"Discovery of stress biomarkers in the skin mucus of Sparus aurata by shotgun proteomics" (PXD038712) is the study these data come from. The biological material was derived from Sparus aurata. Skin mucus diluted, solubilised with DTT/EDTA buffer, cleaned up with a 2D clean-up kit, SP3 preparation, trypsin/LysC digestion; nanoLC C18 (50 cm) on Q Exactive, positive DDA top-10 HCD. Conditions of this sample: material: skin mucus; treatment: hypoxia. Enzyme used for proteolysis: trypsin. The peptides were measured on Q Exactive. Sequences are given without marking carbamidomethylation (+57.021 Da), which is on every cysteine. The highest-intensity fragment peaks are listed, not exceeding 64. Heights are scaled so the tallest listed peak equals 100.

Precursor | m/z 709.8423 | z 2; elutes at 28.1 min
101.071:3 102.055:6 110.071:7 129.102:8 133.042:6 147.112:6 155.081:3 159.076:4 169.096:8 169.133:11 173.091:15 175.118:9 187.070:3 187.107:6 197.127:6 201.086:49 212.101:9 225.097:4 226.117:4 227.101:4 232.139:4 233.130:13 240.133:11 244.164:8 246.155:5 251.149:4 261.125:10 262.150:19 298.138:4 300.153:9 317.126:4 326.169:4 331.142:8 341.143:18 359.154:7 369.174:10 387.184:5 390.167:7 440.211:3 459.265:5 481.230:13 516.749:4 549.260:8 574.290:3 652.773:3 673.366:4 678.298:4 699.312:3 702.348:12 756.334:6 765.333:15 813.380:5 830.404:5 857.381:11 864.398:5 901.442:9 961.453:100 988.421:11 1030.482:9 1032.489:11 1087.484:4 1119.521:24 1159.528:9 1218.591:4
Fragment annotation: 175.118 is y1 +R | 246.155 is y2 +A | 549.260 is y5 +SSE | 678.298 is y6 +E | 765.333 is y7 +S | 864.398 is y8 +V | 961.453 is y9 +P | 481.230 is y9 2+ | 1032.489 is y10 +A | 516.749 is y10 2+ | 1119.521 is y11 +S | 1218.591 is y12 +V | 201.086 is b2 +AE | 300.153 is b3 +V | 387.184 is b4 +S | 369.174 is b4-H2O | 440.211 is b5-H2O | 173.091 is a2 | 159.076 is internal SA | 169.096 is internal AP | 169.133 is internal PV-CO | 187.107 is internal VS | 197.127 is internal PV | 102.055 is E immonium
Best match: AEVSAPVSESSEAR
P(correct): 0.99
Runners-up: none
Formula: C57H95N17O25; Calculated monoisotopic mass: 1417.6685 Da; Source protein: ADP-ribosylation factor GTPase-activating protein 2 (ARFGAP2, A0A671XEL3); Position in protein: 437-450; Observed mass: 1417.670 Da; Residues whose order the peaks leave open: A1-E2, S10-E12
Apparently also in the isolation window: IGCVMTGHNADSR, 2+, precursor 709.32. Ions: 262.150 is y2 | 331.142 is b3 | 699.312 is y6 | 756.334 is y7 | 857.381 is y8 | 988.421 is y9 | 1087.484 is y10